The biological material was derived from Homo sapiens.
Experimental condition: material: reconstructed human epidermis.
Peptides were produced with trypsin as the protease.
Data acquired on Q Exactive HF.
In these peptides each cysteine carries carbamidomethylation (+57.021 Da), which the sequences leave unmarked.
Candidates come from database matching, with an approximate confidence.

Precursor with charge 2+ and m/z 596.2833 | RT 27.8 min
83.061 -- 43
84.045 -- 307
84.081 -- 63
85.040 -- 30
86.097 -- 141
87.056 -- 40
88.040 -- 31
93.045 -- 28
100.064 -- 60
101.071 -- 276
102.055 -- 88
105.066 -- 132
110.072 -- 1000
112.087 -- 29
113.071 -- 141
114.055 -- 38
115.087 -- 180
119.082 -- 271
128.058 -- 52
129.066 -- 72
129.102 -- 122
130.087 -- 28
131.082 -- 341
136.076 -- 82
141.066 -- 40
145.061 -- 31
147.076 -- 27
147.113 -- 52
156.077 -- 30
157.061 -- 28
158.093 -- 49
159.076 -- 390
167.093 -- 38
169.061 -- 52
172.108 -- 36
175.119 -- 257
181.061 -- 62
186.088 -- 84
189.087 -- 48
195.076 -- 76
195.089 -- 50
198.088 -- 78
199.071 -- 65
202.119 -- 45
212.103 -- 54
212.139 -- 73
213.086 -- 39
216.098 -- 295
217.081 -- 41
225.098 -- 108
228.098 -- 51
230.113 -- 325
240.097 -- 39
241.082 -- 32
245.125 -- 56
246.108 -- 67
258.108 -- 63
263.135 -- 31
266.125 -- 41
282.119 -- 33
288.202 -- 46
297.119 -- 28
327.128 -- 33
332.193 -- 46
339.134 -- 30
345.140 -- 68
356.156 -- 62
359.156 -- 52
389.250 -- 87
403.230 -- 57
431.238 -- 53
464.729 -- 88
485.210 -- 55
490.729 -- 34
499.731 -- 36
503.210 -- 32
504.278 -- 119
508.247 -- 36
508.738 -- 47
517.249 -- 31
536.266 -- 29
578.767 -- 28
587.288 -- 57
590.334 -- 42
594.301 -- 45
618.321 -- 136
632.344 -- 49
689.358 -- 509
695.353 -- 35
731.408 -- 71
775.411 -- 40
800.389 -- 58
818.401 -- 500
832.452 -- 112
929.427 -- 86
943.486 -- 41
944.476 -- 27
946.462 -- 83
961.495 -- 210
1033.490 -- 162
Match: SASQEGQDTIR, confident, 99%
Modified residues: none | Chemical formula: C46H78N16O21 | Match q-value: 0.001 | Source protein: Filaggrin (FLG, P20930) | Specificity: one end was not made by the enzyme | Order not fixed by the main ion series: S1-A2, G6-Q7
Assignments: 84.05: immonium E-H2O, 86.10: immonium L/I, 88.04: immonium D, 101.07: immonium Q, 102.06: immonium E, 112.09: immonium R-NH3, 131.08: a_2, 141.07: b_2-H2O, 158.09: y_1-NH3, 159.08: b_2, 175.12: y_1, 228.10: b_3-H2O, 246.11: b_3, 288.20: y_2, 327.13: int. SQE-H2O, 345.14: int. SQE, 356.16: b_4-H2O, 389.25: y_3, 464.73: y_8-H2O^2, 503.21: b_5, 504.28: y_4, 508.25: y_9-H2O^2, 508.74: y_9-NH3^2, 517.25: y_9^2, 689.36: y_6, 800.39: y_7-H2O, 818.40: y_7, 929.43: y_8-NH3, 946.46: y_8, 1033.49: y_9